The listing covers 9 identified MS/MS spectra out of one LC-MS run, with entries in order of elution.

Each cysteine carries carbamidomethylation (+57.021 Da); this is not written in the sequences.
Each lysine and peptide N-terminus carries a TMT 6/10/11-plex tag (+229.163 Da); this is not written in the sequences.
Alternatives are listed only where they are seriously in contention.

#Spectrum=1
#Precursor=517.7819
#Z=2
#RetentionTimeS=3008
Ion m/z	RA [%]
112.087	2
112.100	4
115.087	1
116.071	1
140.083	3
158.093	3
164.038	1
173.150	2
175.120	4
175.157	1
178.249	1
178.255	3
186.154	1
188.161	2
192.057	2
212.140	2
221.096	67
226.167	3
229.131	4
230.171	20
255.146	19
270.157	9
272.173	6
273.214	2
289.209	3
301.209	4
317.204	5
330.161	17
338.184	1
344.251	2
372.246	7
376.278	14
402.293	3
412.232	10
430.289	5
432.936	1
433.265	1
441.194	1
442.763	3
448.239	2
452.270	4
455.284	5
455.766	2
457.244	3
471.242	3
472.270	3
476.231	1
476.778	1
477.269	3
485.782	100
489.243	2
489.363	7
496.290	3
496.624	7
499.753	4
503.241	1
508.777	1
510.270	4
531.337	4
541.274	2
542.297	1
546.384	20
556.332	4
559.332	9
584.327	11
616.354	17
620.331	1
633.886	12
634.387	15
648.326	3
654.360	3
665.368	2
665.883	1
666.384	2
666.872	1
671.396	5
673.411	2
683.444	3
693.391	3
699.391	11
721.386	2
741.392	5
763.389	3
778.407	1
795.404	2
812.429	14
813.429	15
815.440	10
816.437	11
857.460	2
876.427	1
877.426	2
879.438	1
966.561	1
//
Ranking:
1. SLEGM(ox)PR	90%
Bonds covered: 6 of 6
Identified fragments: immonium R-17 at 112.087 | y1-17 at 158.093 | y1 at 175.120 | tag ion at 230.171 | y2-17 at 255.146 | y2 at 272.173 | a1 at 289.209 | b1 at 317.204 | a2 at 402.293 | y4-64 at 412.232 | b2 at 430.289 | y4 at 476.231 | precursor-64^2 at 485.782 | precursor-18^2 at 508.777 | a3 at 531.337 | y5-64 at 541.274 | b3 at 559.332 | b4 at 616.354 | y6-64 at 654.360 | b5-64 at 699.391 | b5 at 763.389

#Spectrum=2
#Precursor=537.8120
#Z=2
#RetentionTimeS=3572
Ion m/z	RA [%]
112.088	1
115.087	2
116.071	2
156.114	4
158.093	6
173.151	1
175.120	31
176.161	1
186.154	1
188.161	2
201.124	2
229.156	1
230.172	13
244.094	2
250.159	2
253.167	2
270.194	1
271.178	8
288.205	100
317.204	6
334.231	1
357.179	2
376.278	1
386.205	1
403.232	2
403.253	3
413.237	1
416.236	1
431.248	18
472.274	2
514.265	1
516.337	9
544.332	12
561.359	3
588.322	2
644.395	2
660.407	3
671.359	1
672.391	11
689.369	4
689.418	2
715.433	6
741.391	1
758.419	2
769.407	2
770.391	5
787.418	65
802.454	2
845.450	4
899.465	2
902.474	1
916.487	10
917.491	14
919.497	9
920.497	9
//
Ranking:
1. SNLQDIR	99%
Bonds covered: 6 of 6
Identified fragments: immonium R-17 at 112.088 | y1-17 at 158.093 | y1 at 175.120 | tag ion at 230.172 | internal QD at 244.094 | y2-18 at 270.194 | y2-17 at 271.178 | y2 at 288.205 | b1 at 317.204 | internal LQD at 357.179 | y3-17 at 386.205 | y3 at 403.232 | a2 at 403.253 | b2-18 at 413.237 | b2 at 431.248 | y4-17 at 514.265 | a3 at 516.337 | b3 at 544.332 | a4 at 644.395 | b4 at 672.391 | y6-17 at 741.391 | y6 at 758.419 | b5-18 at 769.407 | b5-17 at 770.391 | b5 at 787.418

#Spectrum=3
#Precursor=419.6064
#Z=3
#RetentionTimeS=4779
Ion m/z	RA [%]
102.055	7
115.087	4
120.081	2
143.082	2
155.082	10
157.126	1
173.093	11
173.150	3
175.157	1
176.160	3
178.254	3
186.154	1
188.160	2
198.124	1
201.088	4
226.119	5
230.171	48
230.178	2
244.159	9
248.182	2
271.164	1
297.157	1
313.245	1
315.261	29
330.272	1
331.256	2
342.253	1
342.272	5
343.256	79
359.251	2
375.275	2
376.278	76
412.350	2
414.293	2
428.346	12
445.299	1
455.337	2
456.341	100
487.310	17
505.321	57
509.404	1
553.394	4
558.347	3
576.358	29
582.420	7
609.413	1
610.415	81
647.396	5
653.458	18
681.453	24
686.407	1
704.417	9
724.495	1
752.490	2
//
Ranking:
1. IIPGAAEK	99%
Bonds covered: 7 of 7
Identified fragments: immonium E at 102.055 | internal AA-28 at 115.087 | internal AA at 143.082 | internal PG at 155.082 | internal AE-28 at 173.093 | internal AE at 201.088 | internal PGA at 226.119 | tag ion at 230.171 | y2-18^2 at 244.159 | internal PGAA at 297.157 | a1 at 315.261 | b1 at 343.256 | y1-17 at 359.251 | y1 at 376.278 | a2 at 428.346 | b2 at 456.341 | y2-18 at 487.310 | y2 at 505.321 | b3 at 553.394 | y3-18 at 558.347 | y3 at 576.358 | a4 at 582.420 | b4 at 610.415 | y4 at 647.396 | a5 at 653.458 | b5 at 681.453 | y5-18 at 686.407 | y5 at 704.417 | a6 at 724.495 | b6 at 752.490

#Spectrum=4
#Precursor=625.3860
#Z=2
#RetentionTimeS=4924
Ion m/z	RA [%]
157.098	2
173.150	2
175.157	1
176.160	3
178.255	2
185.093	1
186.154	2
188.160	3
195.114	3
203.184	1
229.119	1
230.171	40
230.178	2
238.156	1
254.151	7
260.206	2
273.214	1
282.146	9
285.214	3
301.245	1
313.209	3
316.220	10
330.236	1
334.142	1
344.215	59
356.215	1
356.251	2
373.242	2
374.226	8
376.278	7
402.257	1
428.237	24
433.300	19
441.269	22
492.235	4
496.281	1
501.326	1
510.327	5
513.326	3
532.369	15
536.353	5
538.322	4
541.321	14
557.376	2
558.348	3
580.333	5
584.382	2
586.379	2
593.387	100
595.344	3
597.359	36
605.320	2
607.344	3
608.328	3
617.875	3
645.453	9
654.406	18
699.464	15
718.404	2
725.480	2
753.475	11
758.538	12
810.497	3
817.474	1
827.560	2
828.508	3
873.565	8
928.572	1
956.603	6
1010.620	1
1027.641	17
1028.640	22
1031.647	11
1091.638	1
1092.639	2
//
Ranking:
1. M(ox)DLLVGK	90%
Bonds covered: 6 of 6
Identified fragments: tag ion at 230.171 | y1 at 376.278 | b2-64 at 428.237 | y2 at 433.300 | b2 at 492.235 | y3 at 532.369 | b3-64 at 541.321 | precursor-64^2 at 593.387 | b3 at 605.320 | y4 at 645.453 | b4-64 at 654.406 | b4 at 718.404 | b5-64 at 753.475 | y5 at 758.538 | b6-64 at 810.497 | b5 at 817.474 | y6 at 873.565

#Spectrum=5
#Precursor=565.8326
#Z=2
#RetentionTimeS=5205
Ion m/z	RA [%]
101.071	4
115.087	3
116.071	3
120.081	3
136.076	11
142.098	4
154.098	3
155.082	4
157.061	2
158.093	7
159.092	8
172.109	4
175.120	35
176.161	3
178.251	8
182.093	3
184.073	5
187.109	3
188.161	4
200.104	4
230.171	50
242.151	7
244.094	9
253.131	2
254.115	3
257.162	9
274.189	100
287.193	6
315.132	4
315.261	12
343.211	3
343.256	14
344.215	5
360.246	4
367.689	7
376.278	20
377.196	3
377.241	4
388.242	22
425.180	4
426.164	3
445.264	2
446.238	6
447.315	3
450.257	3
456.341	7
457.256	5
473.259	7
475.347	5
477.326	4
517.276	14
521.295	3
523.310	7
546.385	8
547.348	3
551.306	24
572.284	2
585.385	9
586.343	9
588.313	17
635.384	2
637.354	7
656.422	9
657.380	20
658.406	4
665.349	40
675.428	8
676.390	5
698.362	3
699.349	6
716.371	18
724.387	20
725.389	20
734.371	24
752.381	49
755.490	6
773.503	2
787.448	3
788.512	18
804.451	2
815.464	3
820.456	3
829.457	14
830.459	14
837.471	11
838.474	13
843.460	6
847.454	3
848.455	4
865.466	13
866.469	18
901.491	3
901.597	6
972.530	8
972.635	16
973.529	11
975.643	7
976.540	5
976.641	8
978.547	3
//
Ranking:
1. NELAWIR	90%
Bonds covered: 6 of 6
Identified fragments: y1-17 at 158.093 | immonium W at 159.092 | y1 at 175.120 | tag ion at 230.171 | b1 at 344.215 | a2 at 445.264 | y3-17 at 457.256 | b2 at 473.259 | b3 at 586.343 | b4 at 657.380 | y5 at 658.406 | y6 at 787.448 | a5 at 815.464 | b5 at 843.460

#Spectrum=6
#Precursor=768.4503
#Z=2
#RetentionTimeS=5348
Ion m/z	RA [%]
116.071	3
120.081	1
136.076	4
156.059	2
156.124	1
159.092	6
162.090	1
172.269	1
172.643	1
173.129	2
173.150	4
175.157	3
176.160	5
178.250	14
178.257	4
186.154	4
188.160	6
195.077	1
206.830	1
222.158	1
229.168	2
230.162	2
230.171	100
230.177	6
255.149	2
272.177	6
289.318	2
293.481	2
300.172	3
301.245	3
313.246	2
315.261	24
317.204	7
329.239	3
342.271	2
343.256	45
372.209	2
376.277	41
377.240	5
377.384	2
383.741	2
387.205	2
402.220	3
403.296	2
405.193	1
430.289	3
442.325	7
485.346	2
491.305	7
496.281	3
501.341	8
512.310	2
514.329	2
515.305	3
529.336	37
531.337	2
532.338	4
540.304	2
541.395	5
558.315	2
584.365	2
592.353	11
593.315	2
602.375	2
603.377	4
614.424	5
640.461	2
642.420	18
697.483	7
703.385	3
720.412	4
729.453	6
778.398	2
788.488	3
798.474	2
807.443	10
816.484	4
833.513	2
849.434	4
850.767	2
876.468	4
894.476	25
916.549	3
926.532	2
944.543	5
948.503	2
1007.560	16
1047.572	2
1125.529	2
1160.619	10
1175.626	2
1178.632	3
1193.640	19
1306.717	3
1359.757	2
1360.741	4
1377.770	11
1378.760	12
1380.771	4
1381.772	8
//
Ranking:
1. LWISSQTDK	99%
Bonds covered: 8 of 8
Identified fragments: immonium W at 159.092 | tag ion at 230.171 | internal WI-28 at 272.177 | internal WI at 300.172 | a1 at 315.261 | b1 at 343.256 | y1 at 376.277 | internal WIS at 387.205 | y2 at 491.305 | a2 at 501.341 | b2 at 529.336 | y3 at 592.353 | a3 at 614.424 | b3 at 642.420 | y4-17 at 703.385 | y4 at 720.412 | b4 at 729.453 | a5 at 788.488 | b5-18 at 798.474 | y5 at 807.443 | b5 at 816.484 | y6-18 at 876.468 | y6 at 894.476 | a6 at 916.549 | b6-18 at 926.532 | b6 at 944.543 | y7 at 1007.560 | b8 at 1160.619 | y8-18 at 1175.626 | y8 at 1193.640

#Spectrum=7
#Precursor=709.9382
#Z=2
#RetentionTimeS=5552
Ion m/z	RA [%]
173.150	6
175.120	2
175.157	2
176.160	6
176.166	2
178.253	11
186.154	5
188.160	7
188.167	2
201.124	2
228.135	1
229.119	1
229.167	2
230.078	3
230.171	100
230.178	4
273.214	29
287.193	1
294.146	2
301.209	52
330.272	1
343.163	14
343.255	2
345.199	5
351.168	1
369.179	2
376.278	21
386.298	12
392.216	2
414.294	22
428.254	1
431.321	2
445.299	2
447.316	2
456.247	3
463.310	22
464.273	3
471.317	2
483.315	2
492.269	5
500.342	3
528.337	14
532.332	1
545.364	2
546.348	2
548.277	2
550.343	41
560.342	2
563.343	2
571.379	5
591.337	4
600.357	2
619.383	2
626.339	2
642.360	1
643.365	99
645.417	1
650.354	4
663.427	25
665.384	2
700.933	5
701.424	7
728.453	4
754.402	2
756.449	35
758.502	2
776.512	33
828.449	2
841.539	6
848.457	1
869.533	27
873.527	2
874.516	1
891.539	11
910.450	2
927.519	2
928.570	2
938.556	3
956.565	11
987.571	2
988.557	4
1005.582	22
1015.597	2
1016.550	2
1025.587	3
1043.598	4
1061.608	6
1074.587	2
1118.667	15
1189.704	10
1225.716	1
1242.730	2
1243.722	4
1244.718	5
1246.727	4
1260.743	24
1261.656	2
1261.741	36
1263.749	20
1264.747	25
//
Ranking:
1. AINDLLSSK	99%
Bonds covered: 8 of 8
Identified fragments: internal LS at 201.124 | internal IN at 228.135 | internal DL at 229.119 | internal ND at 230.078 | tag ion at 230.171 | a1 at 273.214 | b1 at 301.209 | internal IND at 343.163 | y1 at 376.278 | a2 at 386.298 | b2 at 414.294 | y2-18 at 445.299 | internal INDL at 456.247 | y2 at 463.310 | a3 at 500.342 | b3 at 528.337 | y3-18 at 532.332 | y3 at 550.343 | b4-17 at 626.339 | b4 at 643.365 | y4-18 at 645.417 | y4 at 663.427 | precursor-18^2 at 700.933 | precursor-17^2 at 701.424 | a5 at 728.453 | b5 at 756.449 | y5-18 at 758.502 | y5 at 776.512 | a6 at 841.539 | b6 at 869.533 | y6-18 at 873.527 | y6-17 at 874.516 | y6 at 891.539 | a7 at 928.570 | b7-18 at 938.556 | b7 at 956.565 | y7-18 at 987.571 | y7-17 at 988.557 | y7 at 1005.582 | a8 at 1015.597 | b8-18 at 1025.587 | b8 at 1043.598 | y8 at 1118.667

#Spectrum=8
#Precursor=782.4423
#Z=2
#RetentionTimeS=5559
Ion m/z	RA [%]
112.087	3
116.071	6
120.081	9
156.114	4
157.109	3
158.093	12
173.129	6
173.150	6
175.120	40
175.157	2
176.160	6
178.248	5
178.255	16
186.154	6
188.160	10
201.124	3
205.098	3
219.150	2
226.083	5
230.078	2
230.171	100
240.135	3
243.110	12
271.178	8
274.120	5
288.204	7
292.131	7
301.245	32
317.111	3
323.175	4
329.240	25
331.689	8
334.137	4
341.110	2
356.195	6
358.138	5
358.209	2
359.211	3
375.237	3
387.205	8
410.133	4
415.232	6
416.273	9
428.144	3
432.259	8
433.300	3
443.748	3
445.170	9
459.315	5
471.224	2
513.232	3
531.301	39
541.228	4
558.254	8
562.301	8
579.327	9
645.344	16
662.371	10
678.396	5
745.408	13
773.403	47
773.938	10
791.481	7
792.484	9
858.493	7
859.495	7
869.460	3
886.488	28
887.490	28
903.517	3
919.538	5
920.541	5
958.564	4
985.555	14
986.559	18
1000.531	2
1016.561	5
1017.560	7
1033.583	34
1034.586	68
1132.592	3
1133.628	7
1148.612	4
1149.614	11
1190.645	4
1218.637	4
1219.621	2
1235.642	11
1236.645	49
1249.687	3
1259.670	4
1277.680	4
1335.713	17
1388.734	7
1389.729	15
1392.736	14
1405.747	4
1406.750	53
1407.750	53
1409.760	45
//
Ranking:
1. VSDNQLVFGSLR	99%
Bonds covered: 11 of 11
Identified fragments: immonium R-17 at 112.087 | immonium F at 120.081 | y1-18 at 157.109 | y1-17 at 158.093 | y1 at 175.120 | tag ion at 230.171 | y2-17 at 271.178 | internal FGS-18 at 274.120 | y2 at 288.204 | internal FGS at 292.131 | a1 at 301.245 | internal SDN at 317.111 | b1 at 329.240 | internal NQL at 356.195 | internal DNQ at 358.138 | y3-17 at 358.209 | y3 at 375.237 | y4-17 at 415.232 | b2 at 416.273 | y4 at 432.259 | internal SDNQ at 445.170 | internal DNQL at 471.224 | b3 at 531.301 | y5-17 at 562.301 | y5 at 579.327 | b4 at 645.344 | y6 at 678.396 | a5 at 745.408 | b5 at 773.403 | y7 at 791.481 | a6 at 858.493 | a6+i at 859.495 | b6-17 at 869.460 | b6 at 886.488 | b6+i at 887.490 | y8 at 919.538 | y8+i at 920.541 | b7 at 985.555 | y9-17 at 1016.561 | y9 at 1033.583 | y10 at 1148.612 | y11 at 1235.642

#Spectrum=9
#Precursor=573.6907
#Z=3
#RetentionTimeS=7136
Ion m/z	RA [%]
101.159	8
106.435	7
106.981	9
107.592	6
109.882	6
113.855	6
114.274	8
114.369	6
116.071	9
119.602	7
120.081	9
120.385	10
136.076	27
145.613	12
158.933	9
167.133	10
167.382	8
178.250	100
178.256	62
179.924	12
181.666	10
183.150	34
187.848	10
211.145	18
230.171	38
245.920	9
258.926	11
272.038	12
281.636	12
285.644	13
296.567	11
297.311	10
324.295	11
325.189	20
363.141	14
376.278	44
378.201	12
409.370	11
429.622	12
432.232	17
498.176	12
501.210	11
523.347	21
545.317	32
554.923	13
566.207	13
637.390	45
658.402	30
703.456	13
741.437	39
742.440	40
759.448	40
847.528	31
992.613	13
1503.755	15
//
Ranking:
1. DSILTIPLNFK	99%
Bonds covered: 8 of 10
Identified fragments: immonium F at 120.081 | tag ion at 230.171 | internal PLN at 325.189 | y1 at 376.278 | b2 at 432.232 | y2 at 523.347 | b3 at 545.317 | y3 at 637.390 | b4 at 658.402 | b5-18 at 741.437 | b5 at 759.448 | y5 at 847.528

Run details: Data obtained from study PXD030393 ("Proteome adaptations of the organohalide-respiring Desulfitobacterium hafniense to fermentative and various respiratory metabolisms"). Organism(s): Desulfitobacterium hafniense DCB-2. Recorded for this sample: strain: DCB-2; material: cells; extract: OFF-Gel peptide fraction; fraction: 06. Proteins were cut into peptides with trypsin. Fragmentation was carried out by HCD, with Orbitrap Fusion Lumos as the instrument.